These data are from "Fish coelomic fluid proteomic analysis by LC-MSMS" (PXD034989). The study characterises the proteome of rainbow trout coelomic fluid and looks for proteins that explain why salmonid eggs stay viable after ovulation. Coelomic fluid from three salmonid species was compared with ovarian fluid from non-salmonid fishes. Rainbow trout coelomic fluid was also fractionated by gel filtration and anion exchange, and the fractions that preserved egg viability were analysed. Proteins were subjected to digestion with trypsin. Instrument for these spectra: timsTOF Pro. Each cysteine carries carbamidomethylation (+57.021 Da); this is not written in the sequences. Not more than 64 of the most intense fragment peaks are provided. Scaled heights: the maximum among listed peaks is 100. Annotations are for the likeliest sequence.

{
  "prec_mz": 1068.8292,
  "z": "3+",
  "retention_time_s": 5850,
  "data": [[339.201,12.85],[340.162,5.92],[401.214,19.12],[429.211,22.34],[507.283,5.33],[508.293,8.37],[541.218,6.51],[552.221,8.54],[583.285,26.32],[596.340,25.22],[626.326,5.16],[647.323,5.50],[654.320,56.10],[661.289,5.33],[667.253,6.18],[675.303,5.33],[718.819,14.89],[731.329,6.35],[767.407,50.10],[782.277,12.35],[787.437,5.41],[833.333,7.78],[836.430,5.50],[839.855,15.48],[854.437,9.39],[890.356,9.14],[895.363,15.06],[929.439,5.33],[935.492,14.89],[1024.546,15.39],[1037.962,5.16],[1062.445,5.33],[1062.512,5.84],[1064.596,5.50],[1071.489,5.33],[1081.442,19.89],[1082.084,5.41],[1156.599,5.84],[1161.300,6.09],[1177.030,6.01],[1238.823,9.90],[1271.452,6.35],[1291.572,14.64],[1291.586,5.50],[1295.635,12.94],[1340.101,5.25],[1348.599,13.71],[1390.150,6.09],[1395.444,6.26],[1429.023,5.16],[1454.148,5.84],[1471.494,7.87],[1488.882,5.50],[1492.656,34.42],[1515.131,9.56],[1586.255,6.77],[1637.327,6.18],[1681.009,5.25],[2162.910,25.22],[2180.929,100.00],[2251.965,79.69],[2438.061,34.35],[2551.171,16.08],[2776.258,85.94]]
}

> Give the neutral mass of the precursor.
Applying (m/z − 1.00728) × 3 yields 3203.466 Da.

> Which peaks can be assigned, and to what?
y4 = 552.22, y5 +D = 667.25, y6 +D = 782.28, y7 +L = 895.36, y8 +W = 1081.44, y8(2+) = 541.22, y10 +PI = 1291.59, y11 +G = 1348.60, y13 +GS = 1492.66, y15(2+) +GE = 839.86, y20 = 2180.93, y21 +A = 2251.97, y23 +SV = 2438.06, y24 +I = 2551.17, y26(2+) +GA = 1340.10, y27 +P = 2776.26, b4 = 429.21, b6 +PG = 583.29, b7 +A = 654.32, b8 +I = 767.41, b9 +S = 854.44, b11 +VA = 1024.55, y20-H2O = 2162.91, b9-H2O = 836.43, b10-H2O = 935.49, a4 = 401.21, a7 = 626.33, int. PGAI = 339.20, int. PGGQ = 340.16

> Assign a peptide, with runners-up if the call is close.
(pyro)-QLGFPGAISVAPGGQYGEGSGPIWLDDMNCK
Confidence: 99%
Other contenders: nothing close

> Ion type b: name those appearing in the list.
b4, b6, b7, b8, b9 and b11.

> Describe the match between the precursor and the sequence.
The m/z should be 1068.8304 in theory, so the error is -1.1 ppm.

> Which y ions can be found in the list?
y4, y5, y6, y7, y8, y10, y11, y13, y15, y20, y21, y23, y24, y26 and y27.